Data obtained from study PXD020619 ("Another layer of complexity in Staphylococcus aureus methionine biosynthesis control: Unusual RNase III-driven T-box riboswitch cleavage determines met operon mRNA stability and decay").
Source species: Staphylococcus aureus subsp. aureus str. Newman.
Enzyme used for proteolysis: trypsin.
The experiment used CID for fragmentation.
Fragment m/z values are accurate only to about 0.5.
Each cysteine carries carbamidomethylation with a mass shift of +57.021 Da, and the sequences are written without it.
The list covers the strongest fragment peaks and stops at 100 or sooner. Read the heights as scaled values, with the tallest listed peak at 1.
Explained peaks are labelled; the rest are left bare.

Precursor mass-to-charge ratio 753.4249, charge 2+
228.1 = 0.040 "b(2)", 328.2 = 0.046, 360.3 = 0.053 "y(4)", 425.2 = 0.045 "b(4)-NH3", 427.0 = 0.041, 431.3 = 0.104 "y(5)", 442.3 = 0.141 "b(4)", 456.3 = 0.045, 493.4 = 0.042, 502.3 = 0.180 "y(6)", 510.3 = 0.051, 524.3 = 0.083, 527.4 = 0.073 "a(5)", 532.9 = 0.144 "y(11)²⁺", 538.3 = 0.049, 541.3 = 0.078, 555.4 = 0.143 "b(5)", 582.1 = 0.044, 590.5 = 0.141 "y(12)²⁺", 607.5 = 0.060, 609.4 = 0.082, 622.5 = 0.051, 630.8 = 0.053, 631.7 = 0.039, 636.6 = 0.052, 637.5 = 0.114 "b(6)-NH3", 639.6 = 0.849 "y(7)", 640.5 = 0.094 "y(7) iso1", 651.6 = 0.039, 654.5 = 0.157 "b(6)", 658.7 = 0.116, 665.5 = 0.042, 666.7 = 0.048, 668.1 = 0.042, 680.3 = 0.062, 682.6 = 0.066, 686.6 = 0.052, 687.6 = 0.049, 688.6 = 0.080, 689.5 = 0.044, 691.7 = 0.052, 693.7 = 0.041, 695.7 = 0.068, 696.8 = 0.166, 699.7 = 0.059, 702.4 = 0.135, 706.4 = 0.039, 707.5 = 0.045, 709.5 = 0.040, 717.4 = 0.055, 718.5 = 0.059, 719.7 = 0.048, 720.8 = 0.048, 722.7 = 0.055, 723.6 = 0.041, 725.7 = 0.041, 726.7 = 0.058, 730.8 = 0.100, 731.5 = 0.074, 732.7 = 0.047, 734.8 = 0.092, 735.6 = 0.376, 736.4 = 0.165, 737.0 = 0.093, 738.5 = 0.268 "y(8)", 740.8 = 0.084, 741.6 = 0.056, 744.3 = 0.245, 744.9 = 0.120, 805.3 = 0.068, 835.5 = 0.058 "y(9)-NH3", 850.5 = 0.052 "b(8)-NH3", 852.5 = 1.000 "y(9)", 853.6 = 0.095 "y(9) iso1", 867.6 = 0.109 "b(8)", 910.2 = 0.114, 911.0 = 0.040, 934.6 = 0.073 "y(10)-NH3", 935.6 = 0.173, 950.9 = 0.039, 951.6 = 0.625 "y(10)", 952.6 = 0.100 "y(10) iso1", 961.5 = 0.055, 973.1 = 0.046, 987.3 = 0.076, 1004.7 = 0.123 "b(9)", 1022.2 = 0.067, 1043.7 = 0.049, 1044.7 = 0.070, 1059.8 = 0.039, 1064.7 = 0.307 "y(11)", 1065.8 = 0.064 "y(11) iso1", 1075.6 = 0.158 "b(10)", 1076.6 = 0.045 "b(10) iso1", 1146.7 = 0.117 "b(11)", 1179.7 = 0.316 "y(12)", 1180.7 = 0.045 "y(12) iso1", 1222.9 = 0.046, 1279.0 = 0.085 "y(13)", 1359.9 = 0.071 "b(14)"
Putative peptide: LNVDLVNVHAAGGVK [secure, 99%]
Modified residues: none | Calculated mass: 1504.8362 Da | Matched intensity: 55% | Bond coverage: 11 of 14 | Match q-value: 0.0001 | From protein: Orotidine 5'-phosphate decarboxylase (pyrF, A6QGA5) | Position in protein: 78-92 | Organism: Staphylococcus aureus